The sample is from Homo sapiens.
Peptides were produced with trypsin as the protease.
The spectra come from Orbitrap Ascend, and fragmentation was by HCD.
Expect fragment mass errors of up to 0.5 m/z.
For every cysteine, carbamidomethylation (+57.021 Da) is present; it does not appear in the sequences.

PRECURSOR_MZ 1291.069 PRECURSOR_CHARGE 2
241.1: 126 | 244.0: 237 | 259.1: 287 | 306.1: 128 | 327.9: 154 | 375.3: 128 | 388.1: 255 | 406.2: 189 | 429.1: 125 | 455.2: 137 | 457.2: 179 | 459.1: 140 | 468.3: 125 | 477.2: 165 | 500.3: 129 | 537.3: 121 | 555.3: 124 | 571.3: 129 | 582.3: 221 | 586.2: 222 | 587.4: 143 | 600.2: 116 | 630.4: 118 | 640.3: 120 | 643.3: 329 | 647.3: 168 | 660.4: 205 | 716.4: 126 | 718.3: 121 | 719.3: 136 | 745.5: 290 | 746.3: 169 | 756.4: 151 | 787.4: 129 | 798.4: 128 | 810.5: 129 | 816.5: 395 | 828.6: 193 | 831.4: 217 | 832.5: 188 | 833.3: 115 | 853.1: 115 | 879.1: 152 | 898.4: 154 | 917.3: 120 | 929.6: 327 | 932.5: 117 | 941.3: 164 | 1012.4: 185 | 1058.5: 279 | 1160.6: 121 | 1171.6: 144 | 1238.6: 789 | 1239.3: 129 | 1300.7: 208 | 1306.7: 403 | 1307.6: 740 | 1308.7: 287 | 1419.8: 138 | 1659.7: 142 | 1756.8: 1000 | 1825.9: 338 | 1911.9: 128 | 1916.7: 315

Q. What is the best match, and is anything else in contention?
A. EEFASTCPDDEEIELAYEQVAK(+8)
Conf.: 0.99

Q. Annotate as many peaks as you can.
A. [(241.1, "b2-H2O"), (259.1, "b2"), (388.1, "b3-H2O"), (406.2, "b3"), (459.1, "b4-H2O"), (477.2, "b4"), (582.3, "y5"), (647.3, "b6-H2O"), (745.5, "y6"), (746.3, "y6 isotope"), (798.4, "y7-H2O"), (816.5, "y7"), (879.1, "y15^2+"), (929.6, "y8"), (1058.5, "y9"), (1171.6, "y10"), (1300.7, "y11"), (1659.7, "y14"), (1756.8, "y15"), (1916.7, "y16")]

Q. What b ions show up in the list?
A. b2, b3 and b4.

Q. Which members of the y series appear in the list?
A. y5, y6, y7, y8, y9, y10, y11, y14, y15 and y16.

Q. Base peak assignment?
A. m/z 1756.8 represents y15, namely the last 15 residues (PDDEEIELAYEQVAK), charge 1+.

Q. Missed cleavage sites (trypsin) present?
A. None.